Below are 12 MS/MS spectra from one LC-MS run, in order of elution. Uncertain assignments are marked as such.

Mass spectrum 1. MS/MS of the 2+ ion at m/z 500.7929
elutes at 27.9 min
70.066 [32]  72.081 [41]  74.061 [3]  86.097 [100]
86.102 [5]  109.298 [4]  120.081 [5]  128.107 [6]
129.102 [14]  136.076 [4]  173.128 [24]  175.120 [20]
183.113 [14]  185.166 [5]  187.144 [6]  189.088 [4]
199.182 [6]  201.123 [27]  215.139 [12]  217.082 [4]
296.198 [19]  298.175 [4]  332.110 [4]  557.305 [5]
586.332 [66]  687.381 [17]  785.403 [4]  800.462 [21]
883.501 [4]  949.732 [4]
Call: VTLTPGAVSR (0.90)
Calculated mass: 999.5713 Da; Bonds covered: 4 of 9; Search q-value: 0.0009
Ion assignments: imm. P 70.066, imm. V 72.081, imm. T 74.061, imm. L/I 86.097, a2 173.128, y1 175.120, b2-18 183.113, internal TL-28 187.144, b2 201.123, internal TL 215.139, b3-18 296.198, y6 586.332, y7 687.381, y8 800.462, y9-18 883.501

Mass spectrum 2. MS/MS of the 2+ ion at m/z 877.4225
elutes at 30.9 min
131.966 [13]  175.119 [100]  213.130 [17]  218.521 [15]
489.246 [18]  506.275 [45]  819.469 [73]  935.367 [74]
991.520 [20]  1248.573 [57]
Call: SSDSETRGDVTLPAYR (0.90)
Calculated mass: 1752.8279 Da; Bonds covered: 4 of 15; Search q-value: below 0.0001
Ion assignments: y1 175.119, y4-17 489.246, y4 506.275, y7 819.469, b9 935.367, y9 991.520, b12 1248.573

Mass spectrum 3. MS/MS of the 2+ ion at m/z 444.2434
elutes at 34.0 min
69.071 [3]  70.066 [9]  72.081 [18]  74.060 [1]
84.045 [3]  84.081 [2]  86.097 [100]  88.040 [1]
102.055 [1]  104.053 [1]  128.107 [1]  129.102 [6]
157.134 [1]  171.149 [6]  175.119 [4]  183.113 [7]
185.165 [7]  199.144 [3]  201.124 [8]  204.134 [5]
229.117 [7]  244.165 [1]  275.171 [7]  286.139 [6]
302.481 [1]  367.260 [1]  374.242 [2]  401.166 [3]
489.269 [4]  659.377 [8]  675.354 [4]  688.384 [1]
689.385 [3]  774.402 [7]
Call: IDGIDVAGK (0.99)
Calculated mass: 886.4760 Da; Bonds covered: 7 of 8; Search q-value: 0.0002
Ion assignments: imm. V 72.081, imm. K-17 84.081, imm. L/I 86.097, imm. D 88.040, y1-18 129.102, a2 201.124, y2 204.134, b2 229.117, y3 275.171, b3 286.139, y4 374.242, internal DGID 401.166, y5 489.269, y7 659.377, y8 774.402

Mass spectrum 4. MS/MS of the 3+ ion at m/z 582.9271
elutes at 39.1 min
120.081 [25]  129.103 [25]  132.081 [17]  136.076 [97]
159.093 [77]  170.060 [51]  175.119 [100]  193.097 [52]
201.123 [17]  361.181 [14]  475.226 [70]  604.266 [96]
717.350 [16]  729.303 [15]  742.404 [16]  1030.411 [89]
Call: WDRLNDDDLENADR (0.90)
Calculated mass: 1745.7605 Da; Bonds covered: 5 of 13; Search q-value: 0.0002
Ion assignments: imm. W 159.093, y1 175.119, y3 361.181, y4 475.226, y5 604.266, y6 717.350, b8 1030.411

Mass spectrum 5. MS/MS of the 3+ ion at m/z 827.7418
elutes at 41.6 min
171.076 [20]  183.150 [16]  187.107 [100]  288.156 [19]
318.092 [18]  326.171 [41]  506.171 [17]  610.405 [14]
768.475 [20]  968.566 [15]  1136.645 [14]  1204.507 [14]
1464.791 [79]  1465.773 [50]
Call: SVTSSDDPIDPSSGPAAESAPRPLK (0.90)
Calculated mass: 2480.2031 Da; Bonds covered: 7 of 24; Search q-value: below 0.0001
Ion assignments: b2 187.107, b3 288.156, internal SDD 318.092, internal DPI 326.171, y5 610.405, y7 768.475, y9 968.566, y11 1136.645, y15 1464.791

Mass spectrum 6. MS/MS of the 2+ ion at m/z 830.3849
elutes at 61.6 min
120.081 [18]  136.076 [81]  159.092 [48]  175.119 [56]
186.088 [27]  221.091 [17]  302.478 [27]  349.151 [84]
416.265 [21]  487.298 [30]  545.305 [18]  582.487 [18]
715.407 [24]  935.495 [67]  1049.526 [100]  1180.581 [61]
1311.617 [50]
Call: YGQMMNGYAVEAGLR (0.99)
Calculated mass: 1658.7545 Da; Bonds covered: 9 of 14; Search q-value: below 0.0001
Ion assignments: imm. Y 136.076, y1 175.119, internal GQ 186.088, b2 221.091, b3 349.151, y4 416.265, y5 545.305, y7 715.407, y9 935.495, y10 1049.526, y11 1180.581, y12 1311.617

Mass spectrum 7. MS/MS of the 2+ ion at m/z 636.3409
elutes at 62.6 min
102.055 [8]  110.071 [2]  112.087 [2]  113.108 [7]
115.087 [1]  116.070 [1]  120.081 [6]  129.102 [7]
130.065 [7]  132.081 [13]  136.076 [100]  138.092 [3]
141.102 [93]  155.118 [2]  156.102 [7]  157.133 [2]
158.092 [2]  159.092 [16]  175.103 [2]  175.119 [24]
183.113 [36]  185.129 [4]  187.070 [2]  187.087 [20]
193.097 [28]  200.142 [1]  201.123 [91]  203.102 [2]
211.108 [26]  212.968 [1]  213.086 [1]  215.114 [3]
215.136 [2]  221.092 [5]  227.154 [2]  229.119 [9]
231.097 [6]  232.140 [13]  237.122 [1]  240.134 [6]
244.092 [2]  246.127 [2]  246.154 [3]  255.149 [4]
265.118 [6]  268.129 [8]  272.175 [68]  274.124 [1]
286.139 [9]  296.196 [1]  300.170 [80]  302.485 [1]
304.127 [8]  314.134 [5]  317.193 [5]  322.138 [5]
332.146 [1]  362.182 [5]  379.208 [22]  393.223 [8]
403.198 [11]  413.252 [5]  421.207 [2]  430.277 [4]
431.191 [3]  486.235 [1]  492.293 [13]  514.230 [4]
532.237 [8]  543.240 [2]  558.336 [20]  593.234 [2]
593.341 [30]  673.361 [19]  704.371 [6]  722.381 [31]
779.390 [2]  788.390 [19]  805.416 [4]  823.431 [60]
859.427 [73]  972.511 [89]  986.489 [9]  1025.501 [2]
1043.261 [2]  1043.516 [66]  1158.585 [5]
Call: IWIADDQLAAR (0.99)
Calculated mass: 1270.6670 Da; Bonds covered: 10 of 10; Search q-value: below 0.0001
Ion assignments: imm. R-17 112.087, y1-17 158.092, imm. W 159.092, y1 175.119, y2 246.154, a2 272.175, b2 300.170, y3 317.193, b3 413.252, y8-18(2+) 421.207, y4 430.277, internal WIAD 486.235, y5 558.336, y6 673.361, y7 788.390, y8 859.427, y9 972.511, y10 1158.585
Likely also present: EVGYTETIFGR (2+, m/z 636.32): b2 229.119, y2 232.140, b3 286.139, y3 379.208, y4 492.293, y5 593.341, y6 722.381, y7 823.431, y8 986.489, y9 1043.516

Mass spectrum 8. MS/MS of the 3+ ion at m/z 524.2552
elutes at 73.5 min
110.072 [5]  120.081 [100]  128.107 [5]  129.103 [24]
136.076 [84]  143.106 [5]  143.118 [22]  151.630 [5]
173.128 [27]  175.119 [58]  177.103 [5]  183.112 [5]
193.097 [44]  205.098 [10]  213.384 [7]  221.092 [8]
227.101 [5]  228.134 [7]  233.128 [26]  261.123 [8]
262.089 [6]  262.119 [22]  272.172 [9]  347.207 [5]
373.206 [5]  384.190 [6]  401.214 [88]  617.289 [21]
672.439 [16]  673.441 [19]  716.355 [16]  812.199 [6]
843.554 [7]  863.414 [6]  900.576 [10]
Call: GYINPYFVTDPER (0.50); or GYLNPYFVTDPER (0.50)
Ion assignments, taking the likeliest candidate: imm. F 120.081, imm. Y 136.076, y1 175.119, a2 193.097, b2 221.092, internal PE 227.101, internal IN 228.134, internal PY-28 233.128, internal PY 261.123, y3-17 384.190, y3 401.214, y5 617.289, y6 716.355

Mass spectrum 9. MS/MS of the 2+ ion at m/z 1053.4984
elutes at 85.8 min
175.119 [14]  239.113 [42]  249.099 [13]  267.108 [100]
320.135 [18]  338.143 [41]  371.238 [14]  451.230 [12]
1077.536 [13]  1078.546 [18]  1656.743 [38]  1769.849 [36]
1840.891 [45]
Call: HEALGASFTDFGGWQMPVR (0.90)
Calculated mass: 2104.9789 Da; Bonds covered: 6 of 18; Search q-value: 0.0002
Ion assignments: y1 175.119, a2 239.113, b2-18 249.099, b2 267.108, b3-18 320.135, b3 338.143, y3 371.238, b4 451.230, y9 1077.536, y9 M+1 1078.546

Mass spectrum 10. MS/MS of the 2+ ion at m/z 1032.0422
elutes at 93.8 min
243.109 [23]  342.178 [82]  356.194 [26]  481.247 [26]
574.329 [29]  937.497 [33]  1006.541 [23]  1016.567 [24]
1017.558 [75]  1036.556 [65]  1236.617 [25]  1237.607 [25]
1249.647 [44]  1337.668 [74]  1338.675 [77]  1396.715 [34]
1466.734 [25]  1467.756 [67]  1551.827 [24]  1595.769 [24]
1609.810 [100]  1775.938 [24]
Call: VNQIGTLTETFDAVSLAQR (0.90)
Calculated mass: 2062.0695 Da; Bonds covered: 6 of 18; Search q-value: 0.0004
Ion assignments: b3 342.178, internal NQI 356.194, y5 574.329, y9 1006.541, y11 1236.617, y12 1337.668, y12 M+1 1338.675, y14 1551.827

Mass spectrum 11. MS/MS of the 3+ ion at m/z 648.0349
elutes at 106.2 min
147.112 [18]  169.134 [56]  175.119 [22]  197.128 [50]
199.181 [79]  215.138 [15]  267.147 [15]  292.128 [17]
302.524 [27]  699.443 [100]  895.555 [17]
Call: SGFLGETLELPVPVGTVVK (0.60)
Ion assignments: y1 147.112, internal PV-28 169.134, internal PV 197.128, y4-17(2+) 215.138, b3 292.128, y7 699.443, y9 895.555

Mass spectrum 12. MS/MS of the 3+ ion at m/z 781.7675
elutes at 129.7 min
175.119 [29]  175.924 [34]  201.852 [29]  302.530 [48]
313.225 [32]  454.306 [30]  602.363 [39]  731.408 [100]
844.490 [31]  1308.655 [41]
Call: LGGLLVQAGLIGEDYIENTIVR (0.90)
Calculated mass: 2342.2846 Da; Bonds covered: 6 of 21; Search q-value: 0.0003
Ion assignments: y1 175.119, b5 454.306, y5 602.363, y6 731.408, y7 844.490, y11 1308.655

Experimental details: Sample organism: Microbacterium sp. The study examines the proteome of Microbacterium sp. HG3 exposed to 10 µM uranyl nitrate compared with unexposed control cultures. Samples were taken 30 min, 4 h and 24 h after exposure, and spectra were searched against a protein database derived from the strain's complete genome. Sample conditions: strain: HG3. The proteins underwent trypsin digestion. Acquired on Q Exactive HF.